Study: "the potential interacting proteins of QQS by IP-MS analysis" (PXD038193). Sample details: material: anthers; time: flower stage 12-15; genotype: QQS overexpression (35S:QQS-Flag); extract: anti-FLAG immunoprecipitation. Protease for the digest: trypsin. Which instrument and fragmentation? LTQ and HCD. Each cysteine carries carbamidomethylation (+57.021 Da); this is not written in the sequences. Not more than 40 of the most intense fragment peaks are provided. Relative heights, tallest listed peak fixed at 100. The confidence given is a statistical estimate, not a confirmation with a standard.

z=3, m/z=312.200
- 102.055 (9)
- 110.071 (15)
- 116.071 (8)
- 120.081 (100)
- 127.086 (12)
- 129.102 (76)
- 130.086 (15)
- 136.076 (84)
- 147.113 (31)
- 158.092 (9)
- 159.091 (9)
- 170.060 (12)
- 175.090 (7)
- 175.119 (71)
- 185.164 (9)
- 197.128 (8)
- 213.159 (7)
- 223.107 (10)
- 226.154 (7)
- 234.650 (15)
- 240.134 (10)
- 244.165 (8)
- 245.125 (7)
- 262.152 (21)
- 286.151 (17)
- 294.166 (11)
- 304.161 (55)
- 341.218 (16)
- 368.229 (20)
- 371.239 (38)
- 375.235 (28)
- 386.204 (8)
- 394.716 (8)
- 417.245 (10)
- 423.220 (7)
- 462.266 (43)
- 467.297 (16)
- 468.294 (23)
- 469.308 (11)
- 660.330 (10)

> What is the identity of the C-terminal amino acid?
It is arginine (R).

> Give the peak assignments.
175.119 (y1), 371.239 (y3), 468.294 (y4), 234.650 (y4^2), 226.154 (b2), 368.229 (b4), 467.297 (b5), 158.092 (y1-17), 240.134 (int. PAA)

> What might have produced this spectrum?
KPAAVPPVR (secure)

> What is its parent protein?
Sucrose-phosphate synthase 1 (SPS1, Q94BT0), residues 910 to 918; the same sequence is also encoded elsewhere (other genes: 1).

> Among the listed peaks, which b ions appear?
b2, b4 and b5.